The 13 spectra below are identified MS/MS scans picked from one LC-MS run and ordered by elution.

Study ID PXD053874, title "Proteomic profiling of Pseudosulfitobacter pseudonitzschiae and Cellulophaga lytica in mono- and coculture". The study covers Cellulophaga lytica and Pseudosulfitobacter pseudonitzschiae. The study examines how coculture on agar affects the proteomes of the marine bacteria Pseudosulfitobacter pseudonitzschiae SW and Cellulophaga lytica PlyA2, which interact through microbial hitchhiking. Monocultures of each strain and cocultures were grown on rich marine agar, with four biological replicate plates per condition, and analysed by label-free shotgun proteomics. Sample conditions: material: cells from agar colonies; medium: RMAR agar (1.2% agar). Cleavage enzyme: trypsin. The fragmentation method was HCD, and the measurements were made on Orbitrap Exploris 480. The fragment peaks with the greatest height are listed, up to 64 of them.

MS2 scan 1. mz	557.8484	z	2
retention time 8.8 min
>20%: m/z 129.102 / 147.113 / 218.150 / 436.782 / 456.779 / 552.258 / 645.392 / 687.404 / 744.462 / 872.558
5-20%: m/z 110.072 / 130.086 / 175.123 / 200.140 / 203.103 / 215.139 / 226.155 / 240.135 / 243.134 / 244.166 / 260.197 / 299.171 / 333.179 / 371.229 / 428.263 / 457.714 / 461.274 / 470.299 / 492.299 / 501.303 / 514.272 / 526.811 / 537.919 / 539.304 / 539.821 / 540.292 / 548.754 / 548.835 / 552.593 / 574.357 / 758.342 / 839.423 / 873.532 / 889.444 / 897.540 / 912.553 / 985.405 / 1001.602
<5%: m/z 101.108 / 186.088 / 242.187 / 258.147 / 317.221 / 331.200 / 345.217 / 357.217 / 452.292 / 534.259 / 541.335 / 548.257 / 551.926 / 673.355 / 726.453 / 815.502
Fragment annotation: y1 +K at 147.113; y2 +A at 218.150; y3 +D at 333.179; y4 +K at 461.274; y5 +I at 574.357; y6 +A at 645.392; y7 +V at 744.462; y8 +K at 872.558; y8 2+ at 436.782; y9 +E at 1001.602; y9 2+ at 501.303; b2 +IE at 243.134; b3 +K at 371.229; b4 +V at 470.299; b5 +A at 541.335; b8 +IKD at 897.540; y1-H2O at 129.102; y1-NH3 at 130.086; y2-H2O at 200.140; y7-H2O at 726.453; y8-NH3 2+ at 428.263; y9-H2O 2+ at 492.299; b4-H2O at 452.292; a2 at 215.139; precursor-H2O 2+ at 548.835; internal EK-H2O at 240.135; internal IK at 242.187; internal EK at 258.147; internal EKV at 357.217; imm. K at 101.108
Match: IEKVAIKDAK
Confidence: 99%

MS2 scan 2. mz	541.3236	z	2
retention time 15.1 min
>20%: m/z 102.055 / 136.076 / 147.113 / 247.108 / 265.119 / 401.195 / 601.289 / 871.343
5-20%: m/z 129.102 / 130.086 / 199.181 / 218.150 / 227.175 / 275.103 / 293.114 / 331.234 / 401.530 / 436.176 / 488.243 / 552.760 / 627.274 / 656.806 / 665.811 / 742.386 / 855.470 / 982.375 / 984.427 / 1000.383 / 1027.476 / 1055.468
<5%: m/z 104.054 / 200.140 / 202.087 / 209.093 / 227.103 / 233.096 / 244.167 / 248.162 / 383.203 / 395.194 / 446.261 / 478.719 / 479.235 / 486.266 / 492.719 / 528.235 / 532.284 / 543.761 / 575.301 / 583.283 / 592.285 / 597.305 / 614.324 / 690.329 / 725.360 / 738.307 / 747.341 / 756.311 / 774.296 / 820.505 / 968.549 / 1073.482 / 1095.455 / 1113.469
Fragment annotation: y1 +K at 147.113; y2 +P at 244.167; y4 +NQ at 486.266; y5 +Q at 614.324; y6 +Q at 742.386; y7 +I at 855.470; y8 +L at 968.549; b2 +IL at 227.175; y1-H2O at 129.102; y1-NH3 at 130.086; y5-NH3 at 597.305; y6-NH3 at 725.360; a2 at 199.181
Match: ILIQQNQPK
Confidence: 90%
Probably co-isolated: EYEPEREDEDLAK, charge 3, m/z 541.58; its peaks: y2 at 218.150; b2 at 293.114; y3 at 331.234; y4 at 446.261; y5 at 575.301; y6 at 690.329

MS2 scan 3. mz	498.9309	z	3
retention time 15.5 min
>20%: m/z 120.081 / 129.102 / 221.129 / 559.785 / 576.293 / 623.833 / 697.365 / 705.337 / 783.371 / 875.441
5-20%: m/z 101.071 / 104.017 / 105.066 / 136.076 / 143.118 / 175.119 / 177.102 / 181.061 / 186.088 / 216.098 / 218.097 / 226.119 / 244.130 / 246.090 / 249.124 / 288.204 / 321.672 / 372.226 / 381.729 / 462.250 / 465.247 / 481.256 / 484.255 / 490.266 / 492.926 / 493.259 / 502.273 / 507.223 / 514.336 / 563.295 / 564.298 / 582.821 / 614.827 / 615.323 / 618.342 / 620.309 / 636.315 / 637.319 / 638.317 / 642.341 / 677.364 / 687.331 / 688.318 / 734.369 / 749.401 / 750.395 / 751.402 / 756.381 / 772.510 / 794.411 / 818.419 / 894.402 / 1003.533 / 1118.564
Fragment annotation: y1 +R at 175.119; y2 +I at 288.204; y3 +C[+71.0371] at 462.250; y4 +N at 576.293; y5 +E at 705.337; y6 +I at 818.419; y7 +G at 875.441; y8 +K at 1003.533; y8 2+ at 502.273; y9 +D at 1118.564; y9 2+ at 559.785; y10 2+ +K at 623.833; y11 2+ +F at 697.365; y11 3+ at 465.247; b2 +TF at 249.124; b6 at 677.364; y5-H2O at 687.331; y10-H2O 2+ at 614.827; y10-NH3 2+ at 615.323; a2 at 221.129; precursor-H2O 3+ at 492.926; precursor-NH3 3+ at 493.259; internal KD at 244.130; internal KDK at 372.226; imm. F at 120.081
Match: TFKDKGIENC[+71.0371]IR
Confidence: 90%

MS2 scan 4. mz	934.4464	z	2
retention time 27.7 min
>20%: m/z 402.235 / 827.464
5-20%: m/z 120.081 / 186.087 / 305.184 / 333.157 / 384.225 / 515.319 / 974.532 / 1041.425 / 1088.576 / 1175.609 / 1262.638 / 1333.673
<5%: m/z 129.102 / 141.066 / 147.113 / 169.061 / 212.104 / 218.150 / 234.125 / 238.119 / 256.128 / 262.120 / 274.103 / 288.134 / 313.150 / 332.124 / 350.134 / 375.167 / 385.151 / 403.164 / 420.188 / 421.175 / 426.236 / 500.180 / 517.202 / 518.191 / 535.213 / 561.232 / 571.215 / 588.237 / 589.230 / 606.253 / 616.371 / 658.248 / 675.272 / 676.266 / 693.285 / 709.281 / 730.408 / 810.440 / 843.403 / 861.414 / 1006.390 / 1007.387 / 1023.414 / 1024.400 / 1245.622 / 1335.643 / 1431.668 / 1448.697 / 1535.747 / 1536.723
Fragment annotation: y1 +K at 147.113; y2 +A at 218.150; y3 +S at 305.184; y4 +P at 402.235; y5 +I at 515.319; y6 +T at 616.371; y7 +N at 730.408; y8 +P at 827.464; y9 +F at 974.532; y10 +N at 1088.576; y11 +S at 1175.609; y12 +S at 1262.638; y13 +A at 1333.673; y14 +D at 1448.697; y15 +S at 1535.747; b2 +AN at 186.087; b3 +F at 333.157; b4 +S at 420.188; b5 +D at 535.213; b6 +A at 606.253; b7 +S at 693.285; b10 +SNF at 1041.425; y1-H2O at 129.102; y4-H2O at 384.225; y8-NH3 at 810.440; y12-NH3 at 1245.622; y14-NH3 at 1431.668; b2-NH3 at 169.061; b4-NH3 at 403.164; b5-H2O at 517.202; b5-NH3 at 518.191; b6-H2O at 588.237; b6-NH3 at 589.230; b7-H2O at 675.272; b10-H2O at 1023.414; b10-NH3 at 1024.400; internal PN at 212.104; internal NF-CO at 234.125; internal PSA-H2O at 238.119; internal PSA at 256.128; internal NF at 262.120; internal SDA at 274.103; internal PNT at 313.150; internal FSD-H2O at 332.124; internal FSD at 350.134; internal FSDA at 421.175; internal PNTI at 426.236; imm. F at 120.081
Match: ANFSDASSNFPNTIPSAK
Confidence: 99%

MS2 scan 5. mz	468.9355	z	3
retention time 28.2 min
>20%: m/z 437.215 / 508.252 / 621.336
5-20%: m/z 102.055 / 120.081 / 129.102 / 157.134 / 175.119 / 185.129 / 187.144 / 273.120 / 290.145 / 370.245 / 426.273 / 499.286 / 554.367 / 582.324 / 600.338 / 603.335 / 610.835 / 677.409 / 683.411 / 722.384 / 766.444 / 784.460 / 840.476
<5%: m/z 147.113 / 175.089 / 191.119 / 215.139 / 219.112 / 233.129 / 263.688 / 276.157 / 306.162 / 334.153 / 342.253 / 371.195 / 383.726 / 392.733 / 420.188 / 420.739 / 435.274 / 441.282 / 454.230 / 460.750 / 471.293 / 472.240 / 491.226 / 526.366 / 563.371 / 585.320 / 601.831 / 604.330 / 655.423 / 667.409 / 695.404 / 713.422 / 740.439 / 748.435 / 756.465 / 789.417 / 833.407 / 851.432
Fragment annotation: y1 +R at 175.119; y2 +D at 290.145; y3 +F at 437.215; y3 2+ at 219.112; y4 +A at 508.252; y5 +I at 621.336; y6 +T at 722.384; y7 +E at 851.432; y11 2+ at 610.835; b2 +AL at 185.129; b5 +KAG at 441.282; b6 +I at 554.367; b7 +E at 683.411; b8 +T at 784.460; b8 2+ at 392.733; y2-NH3 at 273.120; y3-NH3 at 420.188; y4-NH3 at 491.226; y11-H2O 2+ at 601.831; b8-H2O at 766.444; b8-H2O 2+ at 383.726; a2 at 157.134; a8 at 756.465; internal TI-CO at 187.144; internal TI at 215.139; internal LKAG at 370.245; internal AGIE at 371.195; imm. E at 102.055; imm. F at 120.081
Match: ALKAGIETIAFDR
Confidence: 99%

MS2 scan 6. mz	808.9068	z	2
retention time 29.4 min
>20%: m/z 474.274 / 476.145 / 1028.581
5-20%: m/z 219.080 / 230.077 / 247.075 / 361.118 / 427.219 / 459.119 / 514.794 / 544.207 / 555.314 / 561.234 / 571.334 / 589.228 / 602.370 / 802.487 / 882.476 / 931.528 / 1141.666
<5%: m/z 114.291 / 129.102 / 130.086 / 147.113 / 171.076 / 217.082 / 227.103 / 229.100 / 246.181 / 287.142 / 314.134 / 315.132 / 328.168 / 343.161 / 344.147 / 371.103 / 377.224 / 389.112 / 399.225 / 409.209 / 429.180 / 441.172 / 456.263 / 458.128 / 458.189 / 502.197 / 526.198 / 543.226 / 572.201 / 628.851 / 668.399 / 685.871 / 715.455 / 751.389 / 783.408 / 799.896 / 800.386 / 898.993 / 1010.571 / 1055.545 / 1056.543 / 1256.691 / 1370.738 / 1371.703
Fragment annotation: y1 +K at 147.113; y2 +V at 246.181; y3 +M at 377.224; y4 +P at 474.274; y5 +K at 602.370; y6 +L at 715.455; y7 +S at 802.487; y8 +E at 931.528; y9 +P at 1028.581; y9 2+ at 514.794; y10 +L at 1141.666; y10 2+ at 571.334; y11 +D at 1256.691; y11 2+ at 628.851; y12 +N at 1370.738; y12 2+ at 685.871; y13 2+ +M at 751.389; b2 +DM at 247.075; b3 +N at 361.118; b4 +D at 476.145; b5 +L at 589.228; y1-H2O at 129.102; y1-NH3 at 130.086; y4-H2O at 456.263; y9-H2O at 1010.571; b4-NH3 at 459.119; b5-NH3 at 572.201; a2 at 219.080; a5 at 561.234; precursor-H2O 2+ at 799.896; precursor-NH3 2+ at 800.386; internal ES at 217.082; internal PE at 227.103; internal PM at 229.100; internal ND at 230.077; internal PES at 314.134; internal PMV at 328.168; internal NDL at 343.161; internal LPES at 427.219; internal PESLK at 555.314
Match: DMNDLPESLKPMVK
Confidence: 99%

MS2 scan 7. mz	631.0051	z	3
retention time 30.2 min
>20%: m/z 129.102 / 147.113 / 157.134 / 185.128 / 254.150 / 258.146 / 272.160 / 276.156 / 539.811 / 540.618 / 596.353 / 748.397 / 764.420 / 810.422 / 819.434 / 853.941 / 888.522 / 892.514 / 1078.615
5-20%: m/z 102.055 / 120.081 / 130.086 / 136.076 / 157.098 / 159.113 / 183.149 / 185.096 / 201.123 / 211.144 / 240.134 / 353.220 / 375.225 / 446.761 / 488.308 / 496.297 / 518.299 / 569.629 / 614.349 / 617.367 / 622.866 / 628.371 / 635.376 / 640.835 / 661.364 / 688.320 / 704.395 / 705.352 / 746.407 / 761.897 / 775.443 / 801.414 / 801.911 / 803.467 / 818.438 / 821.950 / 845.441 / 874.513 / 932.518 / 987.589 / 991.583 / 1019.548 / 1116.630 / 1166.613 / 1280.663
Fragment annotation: y1 +K at 147.113; y6 at 661.364; y7 +S at 748.397; y8 +A at 819.434; y9 +L at 932.518; y10 +S at 1019.548; y11 +F at 1166.613; y12 +N at 1280.663; y12 2+ at 640.835; y13 2+ +E at 705.352; y14 2+ +L at 761.897; y15 2+ +P at 810.422; y15 3+ at 540.618; y16 2+ +S at 853.941; y16 3+ at 569.629; b2 +AL at 185.128; b3 +S at 272.160; y1-H2O at 129.102; y1-NH3 at 130.086; y8-H2O at 801.414; y15-NH3 2+ at 801.911; b3-H2O at 254.150; a2 at 157.134; internal PL-CO at 183.149; internal LS at 201.123; internal PL at 211.144; imm. E at 102.055; imm. F at 120.081
Match: ALSPLENFSLASNSANKK
Confidence: 99%
Probably co-isolated: ALSVKEFLVEK, charge 2, m/z 631.87; its peaks: y2 at 276.156; y3 at 375.225; y4 at 488.308; b6 at 628.371; y5 at 635.376; y6 at 764.420; b8 at 888.522; y7 at 892.514; b9 at 987.589; y8 at 991.583; y9 at 1078.615; b10 at 1116.630

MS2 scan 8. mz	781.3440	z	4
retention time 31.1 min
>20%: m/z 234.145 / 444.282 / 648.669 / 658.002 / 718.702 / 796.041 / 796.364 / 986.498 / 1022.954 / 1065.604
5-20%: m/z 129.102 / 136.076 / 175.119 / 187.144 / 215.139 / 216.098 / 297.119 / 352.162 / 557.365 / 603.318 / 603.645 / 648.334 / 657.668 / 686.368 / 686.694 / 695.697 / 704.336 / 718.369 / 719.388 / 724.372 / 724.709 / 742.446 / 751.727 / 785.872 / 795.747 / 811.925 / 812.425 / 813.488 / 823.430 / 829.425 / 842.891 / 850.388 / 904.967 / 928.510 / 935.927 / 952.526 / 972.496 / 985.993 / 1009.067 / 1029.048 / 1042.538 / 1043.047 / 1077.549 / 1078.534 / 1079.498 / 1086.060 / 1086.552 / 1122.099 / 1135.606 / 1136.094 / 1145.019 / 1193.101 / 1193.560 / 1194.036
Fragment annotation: y1 +R at 175.119; y12 2+ at 704.336; y13 2+ +Y at 785.872; y14 2+ +N at 842.891; y15 2+ +W at 935.927; y16 2+ +C[+71.0371] at 1022.954; y17 2+ +I at 1079.498; y18 2+ +M at 1145.019; y19 2+ +P at 1193.560; y19 3+ at 796.041; y20 3+ +Y at 850.388; b3-NH3 at 297.119; imm. Y at 136.076
Match: QQGMEYPMIC[+71.0371]WNYGRPNEKGEYSDR
Confidence: 90%
Probably co-isolated: DLVVDRGAFDRIQHAGGYISVNTSGNTQDANAIPISK, charge 5, m/z 780.80; its peaks: y2 at 234.145; y4 at 444.282; y5 at 557.365; y7 at 742.446; y8 at 813.488; y9 at 928.510

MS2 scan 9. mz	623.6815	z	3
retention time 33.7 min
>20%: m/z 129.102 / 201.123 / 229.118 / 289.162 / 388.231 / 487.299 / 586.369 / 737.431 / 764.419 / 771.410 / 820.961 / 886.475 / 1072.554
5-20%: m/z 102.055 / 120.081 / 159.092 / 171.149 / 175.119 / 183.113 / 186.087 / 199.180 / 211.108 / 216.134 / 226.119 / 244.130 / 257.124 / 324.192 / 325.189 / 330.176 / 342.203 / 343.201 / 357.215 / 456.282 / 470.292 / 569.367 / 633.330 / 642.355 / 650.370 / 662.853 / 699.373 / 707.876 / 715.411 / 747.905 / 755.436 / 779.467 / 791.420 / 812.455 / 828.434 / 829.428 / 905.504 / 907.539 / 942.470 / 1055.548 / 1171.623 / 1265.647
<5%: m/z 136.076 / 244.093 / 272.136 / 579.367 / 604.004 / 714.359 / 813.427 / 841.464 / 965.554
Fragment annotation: y1 +R at 175.119; y3 +GG at 289.162; y4 +V at 388.231; y5 +V at 487.299; y6 +V at 586.369; y7 +E at 715.411; y9 +GN at 886.475; y10 +W at 1072.554; y11 +V at 1171.623; y13 2+ +DK at 707.876; y14 2+ +L at 764.419; y15 2+ +I at 820.961; b2 +EV at 229.118; b3 +I at 342.203; y3-NH3 at 272.136; y15-NH3 2+ at 812.455; b2-H2O at 211.108; b3-H2O at 324.192; b7-H2O at 779.467; b8-H2O at 965.554; b11-H2O at 1265.647; b11-H2O 2+ at 633.330; a1 at 102.055; a2 at 201.123; internal DK-CO at 216.134; internal NE at 244.093; internal DK at 244.130; internal LDK at 357.215; internal LDKV at 456.282; imm. W at 159.092
Match: EVILDKVWGNEVVVGGR
Confidence: 99%

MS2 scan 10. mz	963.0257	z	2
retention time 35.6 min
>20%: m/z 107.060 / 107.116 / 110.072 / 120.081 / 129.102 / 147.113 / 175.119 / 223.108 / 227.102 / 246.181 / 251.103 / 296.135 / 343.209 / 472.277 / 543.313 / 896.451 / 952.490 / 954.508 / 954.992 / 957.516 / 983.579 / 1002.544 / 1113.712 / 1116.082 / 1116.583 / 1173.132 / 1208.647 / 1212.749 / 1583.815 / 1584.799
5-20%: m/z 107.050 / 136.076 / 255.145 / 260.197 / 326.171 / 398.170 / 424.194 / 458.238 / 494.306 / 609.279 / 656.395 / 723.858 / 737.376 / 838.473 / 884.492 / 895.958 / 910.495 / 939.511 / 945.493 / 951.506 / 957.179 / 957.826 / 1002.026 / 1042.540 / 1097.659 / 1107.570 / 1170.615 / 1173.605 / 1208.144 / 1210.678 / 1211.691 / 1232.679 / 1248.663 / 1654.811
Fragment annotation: y1 +K at 147.113; y2 +I at 260.197; y10 at 1113.712; y11 +V at 1212.749; b2 +SY at 251.103; b3 +F at 398.170; y1-H2O at 129.102; y16-H2O 2+ at 910.495; a2 at 223.108; precursor-NH3 2+ at 954.508; imm. F at 120.081; imm. Y at 136.076
Match: SYFADEVGTLKLNQVIK
Confidence: 90%

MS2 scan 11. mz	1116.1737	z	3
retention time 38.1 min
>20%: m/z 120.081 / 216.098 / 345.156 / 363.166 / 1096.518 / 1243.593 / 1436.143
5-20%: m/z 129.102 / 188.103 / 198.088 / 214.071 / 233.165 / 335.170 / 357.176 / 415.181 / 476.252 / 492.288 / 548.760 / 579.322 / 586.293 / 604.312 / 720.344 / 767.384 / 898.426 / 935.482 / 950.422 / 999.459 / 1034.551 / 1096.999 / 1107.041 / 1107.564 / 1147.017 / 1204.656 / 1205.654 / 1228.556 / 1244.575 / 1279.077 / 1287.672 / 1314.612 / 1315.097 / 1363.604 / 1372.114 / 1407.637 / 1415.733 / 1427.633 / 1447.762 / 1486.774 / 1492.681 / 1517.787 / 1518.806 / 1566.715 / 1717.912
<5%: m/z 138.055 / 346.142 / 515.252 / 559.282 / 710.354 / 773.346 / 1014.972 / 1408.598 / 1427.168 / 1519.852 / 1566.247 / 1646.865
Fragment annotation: y4 at 492.288; y5 +S at 579.322; y6 +M at 710.354; y7 +G at 767.384; y8 +M at 898.426; y9 +T at 999.459; y10 +P at 1096.518; y10 2+ at 548.760; y11 +F at 1243.593; y12 +A at 1314.612; y18 2+ at 1014.972; y20 2+ +TY at 1147.017; y21 2+ +Y at 1228.556; y22 2+ +T at 1279.077; y24 2+ +DA at 1372.114; y25 2+ +A at 1407.637; y26 2+ +G at 1436.143; y27 2+ +L at 1492.681; b2 +NT at 216.098; b3 +F at 363.166; b4 +L at 476.252; b6 +GA at 604.312; y1-H2O at 129.102; y24-NH3 2+ at 1363.604; y26-NH3 2+ at 1427.633; b2-H2O at 198.088; b3-H2O at 345.156; b3-NH3 at 346.142; b6-H2O at 586.293; b8-NH3 at 773.346; a2 at 188.103; a3 at 335.170; internal LGAD at 357.176; imm. F at 120.081
Match: NTFLGADATYTYENKDNNAFPTMGMSTMIK
Confidence: 99%

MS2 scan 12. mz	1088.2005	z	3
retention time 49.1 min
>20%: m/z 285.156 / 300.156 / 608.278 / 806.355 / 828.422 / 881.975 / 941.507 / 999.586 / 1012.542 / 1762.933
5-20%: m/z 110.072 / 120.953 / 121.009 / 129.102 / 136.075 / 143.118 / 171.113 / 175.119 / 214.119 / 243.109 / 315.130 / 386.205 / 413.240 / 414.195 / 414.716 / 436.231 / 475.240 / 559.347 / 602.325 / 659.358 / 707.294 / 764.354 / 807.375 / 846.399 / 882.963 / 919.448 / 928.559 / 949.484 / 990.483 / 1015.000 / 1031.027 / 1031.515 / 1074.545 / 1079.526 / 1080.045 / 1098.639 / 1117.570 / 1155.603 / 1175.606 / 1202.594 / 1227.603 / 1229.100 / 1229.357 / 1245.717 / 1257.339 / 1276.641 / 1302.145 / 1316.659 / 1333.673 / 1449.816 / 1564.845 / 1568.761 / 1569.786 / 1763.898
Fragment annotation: y1 +R at 175.119; y5 at 602.325; y7 +PE at 828.422; y7 2+ at 414.716; y8 +L at 941.507; y9 +A at 1012.542; y10 +Y at 1175.606; y11 +T at 1276.641; y12 +G at 1333.673; y22 2+ at 1229.100; b6 at 707.294; b7 +V at 806.355; b8 +L at 919.448; b9 +A at 990.483; y3-NH3 at 386.205; y12-NH3 at 1316.659; internal QEG at 315.130; internal PFMV at 475.240; internal PFMVLA at 659.358; imm. Y at 136.075
Match: MEAPFMVLATQNPIEQEGTYALPEAQLDR
Confidence: 90%
Probably co-isolated: VNAEPTDGFFVAQQLAEVIK, charge 2, m/z 1088.57; its peaks: b2 at 214.119; b3 at 285.156; b4 at 414.195; y5 at 559.347; y9 at 999.586; y11 at 1245.717; y13 at 1449.816; y14 at 1564.845; y16 at 1762.933

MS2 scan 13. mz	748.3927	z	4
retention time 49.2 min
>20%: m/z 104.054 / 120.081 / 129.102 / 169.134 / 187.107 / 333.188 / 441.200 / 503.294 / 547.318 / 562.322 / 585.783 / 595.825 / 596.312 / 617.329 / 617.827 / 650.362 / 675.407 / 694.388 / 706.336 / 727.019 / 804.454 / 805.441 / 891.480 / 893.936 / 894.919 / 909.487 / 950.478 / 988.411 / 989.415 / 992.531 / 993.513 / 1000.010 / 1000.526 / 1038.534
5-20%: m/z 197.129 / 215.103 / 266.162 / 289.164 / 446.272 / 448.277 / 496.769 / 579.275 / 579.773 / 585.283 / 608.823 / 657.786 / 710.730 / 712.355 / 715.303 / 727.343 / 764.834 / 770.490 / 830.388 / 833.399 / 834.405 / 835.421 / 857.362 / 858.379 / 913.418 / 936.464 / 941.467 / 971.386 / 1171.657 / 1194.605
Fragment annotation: y4 at 448.277; y5 +N at 562.322; y6 +I at 675.407; y7 +E at 804.454; y8 +S at 891.480; y9 +T at 992.531; y9 2+ at 496.769; b2 +KH at 266.162; b12 at 1194.605; b17 2+ at 893.936; b18 2+ +L at 950.478; b19 2+ +V at 1000.010; y1-H2O at 129.102; b18-H2O 2+ at 941.467; imm. F at 120.081
Match: KHGGEDLGSISIKDFSDLVTSEINSTLK
Confidence: 90%